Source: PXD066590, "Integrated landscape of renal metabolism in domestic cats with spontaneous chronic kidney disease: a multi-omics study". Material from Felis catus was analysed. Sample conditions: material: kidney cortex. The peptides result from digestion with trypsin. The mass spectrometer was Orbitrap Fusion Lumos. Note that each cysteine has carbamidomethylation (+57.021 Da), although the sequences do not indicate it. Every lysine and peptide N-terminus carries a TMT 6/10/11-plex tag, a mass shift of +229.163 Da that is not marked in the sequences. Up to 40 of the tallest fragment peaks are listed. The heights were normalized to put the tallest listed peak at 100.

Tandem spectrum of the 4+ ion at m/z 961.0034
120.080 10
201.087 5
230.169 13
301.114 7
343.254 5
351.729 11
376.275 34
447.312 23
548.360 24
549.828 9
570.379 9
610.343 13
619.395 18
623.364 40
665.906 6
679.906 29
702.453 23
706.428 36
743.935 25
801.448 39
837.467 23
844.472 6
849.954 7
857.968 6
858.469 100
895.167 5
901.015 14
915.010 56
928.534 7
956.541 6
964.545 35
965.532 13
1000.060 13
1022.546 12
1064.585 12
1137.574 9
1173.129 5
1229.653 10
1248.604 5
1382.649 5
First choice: KDPEGLFLQDNIVAEFSVDENGQMSATAK (high)
Modified residues: only the fixed ones
Chemical formula: C160[13C]12H273N38[15N]3O55S
Calculated mass: 3839.9860 Da
Error: -0.4 ppm
Bond coverage: 19 of 28
From protein: Retinol binding protein 4 (RBP4, M5AXY1)
Position in protein: 48-76
Organism: Felis catus
Assignments:
376.275,y1+
447.312,y2+
548.360,y3+
619.395,y4+
706.428,y5+
837.467,y6+
965.532,y7+
1022.546,y8+
702.453,b2+
351.729,b2++
549.828,b6++
623.364,b7++
679.906,b8++
743.935,b9++
801.448,b10++
858.469,b11++
915.010,b12++
964.545,b13++
1000.060,b14++
1064.585,b15++
1248.604,y10-NH3+
849.954,b11-NH3++
1173.129,b17-NH3++
201.087,int. AE
301.114,int. ENG
120.080,imm. F
230.169,cleaved tag